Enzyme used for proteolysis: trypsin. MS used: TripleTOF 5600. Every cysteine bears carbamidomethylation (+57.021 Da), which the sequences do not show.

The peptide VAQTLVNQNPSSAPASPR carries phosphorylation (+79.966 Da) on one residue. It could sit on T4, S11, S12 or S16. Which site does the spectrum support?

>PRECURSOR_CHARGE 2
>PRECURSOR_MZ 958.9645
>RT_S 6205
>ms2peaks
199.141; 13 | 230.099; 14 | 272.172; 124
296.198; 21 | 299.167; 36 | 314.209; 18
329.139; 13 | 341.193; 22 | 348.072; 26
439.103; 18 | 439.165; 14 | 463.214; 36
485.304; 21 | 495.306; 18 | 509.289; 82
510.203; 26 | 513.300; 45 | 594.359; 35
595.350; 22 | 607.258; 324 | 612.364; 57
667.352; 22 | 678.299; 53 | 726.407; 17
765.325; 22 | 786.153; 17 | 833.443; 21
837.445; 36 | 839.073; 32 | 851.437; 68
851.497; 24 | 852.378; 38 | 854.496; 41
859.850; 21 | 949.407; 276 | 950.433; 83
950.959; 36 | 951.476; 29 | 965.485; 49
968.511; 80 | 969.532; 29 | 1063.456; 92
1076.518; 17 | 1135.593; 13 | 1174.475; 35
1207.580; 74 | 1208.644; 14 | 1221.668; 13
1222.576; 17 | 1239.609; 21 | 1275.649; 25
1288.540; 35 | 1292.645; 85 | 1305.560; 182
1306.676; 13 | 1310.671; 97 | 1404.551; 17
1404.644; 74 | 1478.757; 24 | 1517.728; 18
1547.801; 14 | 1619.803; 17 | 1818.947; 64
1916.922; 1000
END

Placement on S16 fits y5 at 607.258, y6 at 678.299 and b13 at 1310.671; placement on S12 does not. Localization to S16 is in line with y5 at 607.258, y6 at 678.299 and b13 at 1310.671; localization to S11 is not. Putting the modification on S16 matches y5 at 607.258, y9 at 949.407 and y12 at 1305.560; putting it on T4 does not. It sits on S16: VAQTLVNQNPSSAPAS[+79.9663]PR.

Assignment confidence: almost certain
Marked peaks:
272.172 → y2 +PR
439.165 → y3 +S[+79.9663]
510.203 → y4 +A
607.258 → y5 +P
678.299 → y6 +A
765.325 → y7 +S
852.378 → y8 +S
949.407 → y9 +P
1063.456 → y10 +N
1305.560 → y12 +NQ
1404.644 → y13 +V
1517.728 → y14 +L
299.167 → b3 +VAQ
513.300 → b5 +TL
612.364 → b6 +V
726.407 → b7 +N
968.511 → b9 +QN
1239.609 → b12 +PSS
1310.671 → b13 +A
1478.757 → b15 +PA
341.193 → y3-H3PO4
509.289 → y5-H3PO4
667.352 → y7-H3PO4
851.437 → y9-H3PO4
965.485 → y10-H3PO4
1174.475 → y11-NH3
1207.580 → y12-H3PO4
1288.540 → y12-NH3
1306.676 → y13-H3PO4
594.359 → b6-H2O
595.350 → b6-NH3
837.445 → b8-NH3
951.476 → b9-NH3
1135.593 → b11-NH3
1292.645 → b13-H2O
1547.801 → b16-H3PO4
485.304 → a5
950.433 → prec-NH3++
1916.922 → prec
314.209 → internal TLV